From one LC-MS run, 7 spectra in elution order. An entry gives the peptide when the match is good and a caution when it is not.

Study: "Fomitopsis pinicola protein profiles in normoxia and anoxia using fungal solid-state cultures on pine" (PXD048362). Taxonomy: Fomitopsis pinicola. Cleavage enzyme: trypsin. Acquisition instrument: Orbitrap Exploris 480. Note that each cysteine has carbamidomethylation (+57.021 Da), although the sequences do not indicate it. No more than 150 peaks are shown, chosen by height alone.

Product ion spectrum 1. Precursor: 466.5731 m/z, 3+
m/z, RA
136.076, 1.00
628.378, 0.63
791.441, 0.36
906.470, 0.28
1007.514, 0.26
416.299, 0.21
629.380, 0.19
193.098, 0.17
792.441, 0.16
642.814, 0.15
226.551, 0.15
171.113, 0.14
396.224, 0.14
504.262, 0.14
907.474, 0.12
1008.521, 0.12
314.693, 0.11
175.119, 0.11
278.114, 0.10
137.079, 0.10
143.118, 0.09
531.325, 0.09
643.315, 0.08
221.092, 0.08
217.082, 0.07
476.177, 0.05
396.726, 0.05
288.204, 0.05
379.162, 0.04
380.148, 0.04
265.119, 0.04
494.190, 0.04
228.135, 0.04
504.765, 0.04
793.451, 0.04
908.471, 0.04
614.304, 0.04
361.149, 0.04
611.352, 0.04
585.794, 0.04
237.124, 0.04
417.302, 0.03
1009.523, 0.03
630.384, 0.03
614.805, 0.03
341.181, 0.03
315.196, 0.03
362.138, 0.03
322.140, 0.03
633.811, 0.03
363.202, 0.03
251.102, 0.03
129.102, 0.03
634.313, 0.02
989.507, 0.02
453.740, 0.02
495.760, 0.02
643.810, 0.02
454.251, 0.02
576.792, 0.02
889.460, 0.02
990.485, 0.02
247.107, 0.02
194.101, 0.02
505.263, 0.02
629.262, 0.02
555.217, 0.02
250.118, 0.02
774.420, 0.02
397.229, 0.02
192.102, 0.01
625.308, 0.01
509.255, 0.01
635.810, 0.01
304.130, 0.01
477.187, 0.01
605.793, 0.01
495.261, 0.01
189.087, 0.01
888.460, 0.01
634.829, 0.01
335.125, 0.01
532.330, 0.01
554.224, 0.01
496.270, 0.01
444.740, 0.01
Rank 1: LGGYTDYPDKLR
Confidence: near certain, 99%
PTMs: none
Molecular formula: C63H96N16O20
Intensity explained: 91%
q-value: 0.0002
Neutral mass: 1396.697 Da
Peak identities: 175.12 = y1 | 288.20 = y2 | 416.30 = y3 | 531.33 = y4 | 628.38 = y5 | 314.69 = y5^2 | 791.44 = y6 | 396.22 = y6^2 | 906.47 = y7 | 453.74 = y7^2 | 1007.51 = y8 | 504.26 = y8^2 | 585.79 = y9^2 | 614.30 = y10^2 | 642.81 = y11^2 | 171.11 = b2 | 228.14 = b3 | 611.35 = y5-NH3 | 774.42 = y6-NH3 | 888.46 = y7-H2O | 989.51 = y8-H2O | 990.49 = y8-NH3 | 495.26 = y8-H2O^2 | 576.79 = y9-H2O^2 | 605.79 = y10-NH3^2 | 633.81 = y11-H2O^2 | 143.12 = a2 | 189.09 = internal-TD-CO | 193.10 = internal-GY-CO | 217.08 = internal-TD | 221.09 = internal-GY | 237.12 = internal-YT-CO | 247.11 = internal-YT-H2O | 265.12 = internal-YT | 278.11 = internal-GGY | 304.13 = internal-GYT-H2O | 322.14 = internal-GYT | 341.18 = internal-PDK | 362.14 = internal-YTD-H2O | 379.16 = internal-GGYT | 380.15 = internal-YTD | 136.08 = imm. Y | 137.08 = imm. Y M+1 | 194.10 = internal-GY-CO M+1 | 315.20 = y5^2 M+1 | 396.73 = y6^2 M+1 | 397.23 = y6^2 M+2 | 417.30 = y3 M+1 | 504.77 = y8^2 M+1 | 505.26 = y8^2 M+2 | 532.33 = y4 M+1 | 614.81 = y10^2 M+1 | 629.38 = y5 M+1 | 630.38 = y5 M+2 | 634.31 = y11-H2O^2 M+1 | 643.32 = y11^2 M+1 | 792.44 = y6 M+1 | 793.45 = y6 M+2 | 907.47 = y7 M+1 | 908.47 = y7 M+2 | 1008.52 = y8 M+1 | 1009.52 = y8 M+2

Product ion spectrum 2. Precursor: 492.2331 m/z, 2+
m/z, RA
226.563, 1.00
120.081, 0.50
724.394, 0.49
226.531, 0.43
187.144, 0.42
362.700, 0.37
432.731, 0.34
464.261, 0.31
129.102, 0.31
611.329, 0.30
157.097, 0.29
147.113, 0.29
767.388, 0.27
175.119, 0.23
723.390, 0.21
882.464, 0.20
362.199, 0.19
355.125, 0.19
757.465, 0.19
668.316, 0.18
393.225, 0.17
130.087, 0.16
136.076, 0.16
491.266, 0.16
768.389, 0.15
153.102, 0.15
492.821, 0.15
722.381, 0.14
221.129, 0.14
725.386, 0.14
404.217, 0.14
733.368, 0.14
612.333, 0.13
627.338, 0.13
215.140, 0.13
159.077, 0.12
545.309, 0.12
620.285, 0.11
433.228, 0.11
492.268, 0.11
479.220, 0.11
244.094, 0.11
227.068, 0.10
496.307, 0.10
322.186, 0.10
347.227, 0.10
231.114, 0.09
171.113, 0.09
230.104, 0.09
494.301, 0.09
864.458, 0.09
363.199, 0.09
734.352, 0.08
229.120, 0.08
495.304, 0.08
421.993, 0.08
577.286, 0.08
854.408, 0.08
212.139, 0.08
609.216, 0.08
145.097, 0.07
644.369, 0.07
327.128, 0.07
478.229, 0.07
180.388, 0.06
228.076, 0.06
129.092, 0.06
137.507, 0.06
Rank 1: EDQFAAFR
Confidence: near certain, 99%
PTMs: none
Molecular formula: C44H62N12O14
Intensity explained: 18%
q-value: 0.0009
Neutral mass: 982.452 Da
Peak identities: 175.12 = y1 | 322.19 = y2 | 393.23 = y3 | 464.26 = y4 | 611.33 = y5 | 854.41 = y7 | 227.07 = b2-H2O | 355.13 = b3-H2O | 120.08 = imm. F | 612.33 = y5 M+1

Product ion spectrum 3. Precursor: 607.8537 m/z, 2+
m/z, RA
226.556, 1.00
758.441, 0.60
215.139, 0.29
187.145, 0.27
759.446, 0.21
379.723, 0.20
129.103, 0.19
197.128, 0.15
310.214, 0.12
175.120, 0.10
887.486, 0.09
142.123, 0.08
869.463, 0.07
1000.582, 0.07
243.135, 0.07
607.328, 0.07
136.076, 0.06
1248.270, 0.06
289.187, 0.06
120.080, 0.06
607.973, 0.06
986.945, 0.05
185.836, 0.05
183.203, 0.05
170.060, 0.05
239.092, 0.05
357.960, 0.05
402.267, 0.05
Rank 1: LTLEPTASIAAK
Confidence: very likely, 90%
PTMs: none
Molecular formula: C54H95N13O18
Intensity explained: 56%
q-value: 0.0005
Neutral mass: 1213.693 Da
Peak identities: 289.19 = y3 | 402.27 = y4 | 758.44 = y8 | 379.72 = y8^2 | 887.49 = y9 | 215.14 = b2 | 129.10 = y1-H2O | 869.46 = y9-H2O | 197.13 = b2-H2O | 310.21 = b3-H2O | 187.15 = a2 | 243.14 = internal-LE | 759.45 = y8 M+1

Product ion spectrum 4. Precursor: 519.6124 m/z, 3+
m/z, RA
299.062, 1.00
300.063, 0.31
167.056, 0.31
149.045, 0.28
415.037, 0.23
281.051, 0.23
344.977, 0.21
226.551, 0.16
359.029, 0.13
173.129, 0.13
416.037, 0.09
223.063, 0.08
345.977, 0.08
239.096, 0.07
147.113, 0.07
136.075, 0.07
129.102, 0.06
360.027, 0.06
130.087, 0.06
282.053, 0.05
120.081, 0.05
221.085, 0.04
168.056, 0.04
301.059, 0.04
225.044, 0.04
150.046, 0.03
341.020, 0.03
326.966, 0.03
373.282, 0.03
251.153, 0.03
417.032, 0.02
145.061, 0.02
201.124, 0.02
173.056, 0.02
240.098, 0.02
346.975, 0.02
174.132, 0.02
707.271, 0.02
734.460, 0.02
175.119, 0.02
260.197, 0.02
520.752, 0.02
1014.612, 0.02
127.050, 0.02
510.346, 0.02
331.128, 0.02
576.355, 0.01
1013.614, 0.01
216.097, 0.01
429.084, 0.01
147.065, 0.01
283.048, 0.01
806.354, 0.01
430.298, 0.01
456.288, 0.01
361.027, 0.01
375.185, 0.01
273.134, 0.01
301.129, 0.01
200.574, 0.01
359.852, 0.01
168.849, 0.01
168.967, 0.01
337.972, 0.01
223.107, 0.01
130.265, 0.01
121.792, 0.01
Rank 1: DGSFHYVQIHLIK
Confidence: very likely, 90%
PTMs: none
Molecular formula: C73H109N19O19
Intensity explained: 11%
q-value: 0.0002
Neutral mass: 1555.815 Da
Peak identities: 147.11 = y1 | 260.20 = y2 | 373.28 = y3 | 510.35 = y4 | 1013.61 = y8 | 173.06 = b2 | 707.27 = b6 | 806.35 = b7 | 129.10 = y1-H2O | 130.09 = y1-NH3 | 734.46 = y6-NH3 | 145.06 = a2 | 120.08 = imm. F | 136.08 = imm. Y | 1014.61 = y8 M+1

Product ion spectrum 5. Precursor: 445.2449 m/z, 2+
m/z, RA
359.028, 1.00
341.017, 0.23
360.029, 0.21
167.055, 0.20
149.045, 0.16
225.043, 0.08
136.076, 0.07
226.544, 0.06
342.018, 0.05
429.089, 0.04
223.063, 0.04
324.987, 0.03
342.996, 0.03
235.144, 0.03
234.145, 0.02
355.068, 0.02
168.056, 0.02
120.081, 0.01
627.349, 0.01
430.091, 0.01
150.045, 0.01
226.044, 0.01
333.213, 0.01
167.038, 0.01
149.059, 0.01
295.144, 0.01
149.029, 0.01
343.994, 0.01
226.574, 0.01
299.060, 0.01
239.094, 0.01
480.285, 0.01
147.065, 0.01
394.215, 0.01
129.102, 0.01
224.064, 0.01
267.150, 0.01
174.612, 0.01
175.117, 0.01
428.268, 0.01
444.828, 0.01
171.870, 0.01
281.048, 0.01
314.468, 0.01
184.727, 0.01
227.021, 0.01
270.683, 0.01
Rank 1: YVFFVSK
Confidence: very likely, 90%
PTMs: none
Molecular formula: C46H64N8O10
Intensity explained: 7%
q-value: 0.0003
Neutral mass: 888.475 Da
Peak identities: 234.15 = y2 | 333.21 = y3 | 480.29 = y4 | 627.35 = y5 | 129.10 = y1-H2O | 235.14 = a2 | 120.08 = imm. F | 136.08 = imm. Y

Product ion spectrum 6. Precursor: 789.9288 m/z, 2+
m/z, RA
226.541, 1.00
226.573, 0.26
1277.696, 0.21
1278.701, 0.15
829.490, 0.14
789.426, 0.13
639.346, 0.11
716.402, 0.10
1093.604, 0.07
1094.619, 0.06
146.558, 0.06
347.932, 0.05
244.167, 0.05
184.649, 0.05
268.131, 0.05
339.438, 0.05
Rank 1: TSIPSTYIQAIQTR
Confidence: very likely, 90%
PTMs: none
Molecular formula: C69H115N19O23
Intensity explained: 30%
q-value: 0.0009
Neutral mass: 1577.843 Da
Peak identities: 716.40 = y6 | 829.49 = y7 | 1093.60 = y9 | 1277.70 = y11 | 639.35 = y11^2 | 1278.70 = y11 M+1

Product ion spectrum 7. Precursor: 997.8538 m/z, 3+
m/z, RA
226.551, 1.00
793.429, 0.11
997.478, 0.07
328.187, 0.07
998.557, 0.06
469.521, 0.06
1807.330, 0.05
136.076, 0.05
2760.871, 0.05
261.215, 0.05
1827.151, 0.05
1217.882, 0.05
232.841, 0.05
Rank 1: VDIANSPEEALLASQTVVTM[Oxidation]LPSTPHVR
Confidence: toss-up, 60%
Neutral mass: 2990.540 Da
Peak identities: 793.43 = y7 | 328.19 = b3